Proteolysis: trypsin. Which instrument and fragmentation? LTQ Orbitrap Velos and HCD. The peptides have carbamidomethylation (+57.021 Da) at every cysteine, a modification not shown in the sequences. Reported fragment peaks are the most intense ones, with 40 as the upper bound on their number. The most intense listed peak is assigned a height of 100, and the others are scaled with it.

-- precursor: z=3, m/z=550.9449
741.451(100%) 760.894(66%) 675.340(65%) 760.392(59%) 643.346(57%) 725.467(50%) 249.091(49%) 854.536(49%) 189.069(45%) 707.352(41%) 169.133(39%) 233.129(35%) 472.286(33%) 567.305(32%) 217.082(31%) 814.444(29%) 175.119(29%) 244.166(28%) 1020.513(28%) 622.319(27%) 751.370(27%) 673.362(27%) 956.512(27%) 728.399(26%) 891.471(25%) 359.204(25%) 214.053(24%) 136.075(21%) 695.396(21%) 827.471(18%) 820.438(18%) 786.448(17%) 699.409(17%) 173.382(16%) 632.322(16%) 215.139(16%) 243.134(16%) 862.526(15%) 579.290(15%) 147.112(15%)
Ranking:
- MGLSEIEAIQEM[Oxidation]RK, probability 0.99
Mass error: +0.7 ppm
Share of listed intensity explained: 35%
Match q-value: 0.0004
Precursor neutral mass: 1649.813 Da
Order not shown by the fragments: S4-E5, E11-R13
Assignments:
741.451(100%)[?] 760.894(66%)[y13²⁺ M+1] 675.340(65%)[y11²⁺] 760.392(59%)[y13²⁺] 643.346(57%)[?] 725.467(50%)[?] 249.091(49%)[?] 854.536(49%)[?] 189.069(45%)[b2] 707.352(41%)[y5] 169.133(39%)[?] 233.129(35%)[?] 472.286(33%)[?] 567.305(32%)[y9²⁺] 217.082(31%)[?] 814.444(29%)[?] 175.119(29%)[?] 244.166(28%)[?] 1020.513(28%)[y8] 622.319(27%)[?] 751.370(27%)[?] 673.362(27%)[?] 956.512(27%)[y8-CH4SO] 728.399(26%)[?] 891.471(25%)[y7] 359.204(25%)[?] 214.053(24%)[?] 136.075(21%)[?] 695.396(21%)[?] 827.471(18%)[y7-CH4SO] 820.438(18%)[y6] 786.448(17%)[?] 699.409(17%)[?] 173.382(16%)[?] 632.322(16%)[?] 215.139(16%)[?] 243.134(16%)[?] 862.526(15%)[?] 579.290(15%)[y4] 147.112(15%)[y1]